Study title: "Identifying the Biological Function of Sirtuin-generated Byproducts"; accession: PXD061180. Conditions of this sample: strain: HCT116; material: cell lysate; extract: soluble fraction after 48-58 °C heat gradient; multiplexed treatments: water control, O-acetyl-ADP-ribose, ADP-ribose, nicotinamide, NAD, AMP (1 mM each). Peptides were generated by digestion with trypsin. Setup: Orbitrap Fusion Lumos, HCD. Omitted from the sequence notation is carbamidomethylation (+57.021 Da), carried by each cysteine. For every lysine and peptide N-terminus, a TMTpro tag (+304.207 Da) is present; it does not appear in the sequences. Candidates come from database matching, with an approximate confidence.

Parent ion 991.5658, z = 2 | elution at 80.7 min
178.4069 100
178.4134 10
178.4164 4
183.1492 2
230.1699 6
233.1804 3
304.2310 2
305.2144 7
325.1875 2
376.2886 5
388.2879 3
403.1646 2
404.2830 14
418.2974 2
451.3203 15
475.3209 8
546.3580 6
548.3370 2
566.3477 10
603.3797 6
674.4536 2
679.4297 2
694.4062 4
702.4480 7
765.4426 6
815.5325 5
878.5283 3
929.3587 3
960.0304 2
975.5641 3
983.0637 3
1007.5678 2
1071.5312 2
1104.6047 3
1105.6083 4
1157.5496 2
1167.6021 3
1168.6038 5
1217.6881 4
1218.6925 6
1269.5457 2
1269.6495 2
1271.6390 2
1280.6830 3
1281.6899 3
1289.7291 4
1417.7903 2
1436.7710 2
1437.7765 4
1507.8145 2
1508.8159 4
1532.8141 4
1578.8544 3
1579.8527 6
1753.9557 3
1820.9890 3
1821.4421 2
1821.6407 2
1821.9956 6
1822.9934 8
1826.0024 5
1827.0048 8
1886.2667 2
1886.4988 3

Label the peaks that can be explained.
tag ion 305.21, a1 376.29, int(LCE) 403.16, b1 404.28, y1 451.32, b2 475.32, b3 546.36, y2-H2O 548.34, y2 566.35, b4 603.38, a5 674.45, y3 694.41, b5 702.45, y4 765.44, b6 815.53, y5 878.53, b7 975.56, y6 1007.57, b8 1104.60, b8 13C 1105.61, y7 1167.60, b9 1217.69, y8 1280.68, y8 13C 1281.69, y10 1436.77, y11 1507.81, y12 1578.85

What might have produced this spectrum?
#1 VAAGVLCELAQDK [99%]

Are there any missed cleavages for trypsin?
Missed sites: 0.

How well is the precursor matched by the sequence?
With a calculated m/z of 991.5654, the error comes to +0.4 ppm.

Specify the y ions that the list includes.
y1, y2, y3, y4, y5, y6, y7, y8, y10, y11 and y12.